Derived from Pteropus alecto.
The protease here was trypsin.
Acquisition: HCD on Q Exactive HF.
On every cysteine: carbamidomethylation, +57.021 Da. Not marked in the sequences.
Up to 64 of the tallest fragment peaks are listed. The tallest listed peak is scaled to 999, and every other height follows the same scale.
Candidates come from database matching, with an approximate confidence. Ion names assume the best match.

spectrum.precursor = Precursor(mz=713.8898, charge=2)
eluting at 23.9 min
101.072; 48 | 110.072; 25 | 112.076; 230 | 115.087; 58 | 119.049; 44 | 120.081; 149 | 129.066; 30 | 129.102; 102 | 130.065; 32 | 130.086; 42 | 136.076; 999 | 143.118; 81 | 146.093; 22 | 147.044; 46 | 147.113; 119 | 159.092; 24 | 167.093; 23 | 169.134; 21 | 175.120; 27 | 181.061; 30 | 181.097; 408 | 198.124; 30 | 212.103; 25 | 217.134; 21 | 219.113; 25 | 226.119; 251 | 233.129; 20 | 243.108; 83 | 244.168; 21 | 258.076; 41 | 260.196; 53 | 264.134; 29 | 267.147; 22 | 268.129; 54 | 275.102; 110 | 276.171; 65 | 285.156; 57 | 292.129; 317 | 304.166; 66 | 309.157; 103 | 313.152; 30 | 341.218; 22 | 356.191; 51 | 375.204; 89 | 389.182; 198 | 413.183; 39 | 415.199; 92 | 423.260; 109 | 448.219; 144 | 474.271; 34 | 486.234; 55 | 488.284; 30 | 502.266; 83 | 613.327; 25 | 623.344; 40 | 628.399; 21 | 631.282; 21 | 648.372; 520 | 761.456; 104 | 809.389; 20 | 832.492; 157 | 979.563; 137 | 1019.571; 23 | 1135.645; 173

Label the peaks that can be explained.
  147.113 y1+
  260.196 y2+
  423.260 y3+
  648.372 y5+
  761.456 y6+
  832.492 y7+
  979.563 y8+
  1135.645 y9+
  292.129 b2+
  448.219 b3+
  129.102 y1-H2O+
  130.086 y1-NH3+
  275.102 b2-NH3+
  264.134 a2+
  198.124 PQ-CO internal
  219.113 FA internal
  226.119 PQ internal
  276.171 K[+27.9949]F-CO internal
  285.156 QK[+27.9949] internal
  304.166 K[+27.9949]F internal
  375.204 K[+27.9949]FA internal
  389.182 PQY internal
  488.284 K[+27.9949]FAL internal
  502.266 LPQY internal
  101.072 imm Q
  120.081 imm F
  136.076 imm Y

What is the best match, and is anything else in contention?
YQK[+27.9949]FALPQYLK
Confidence in the match: 0.90
Lower-ranked matches: none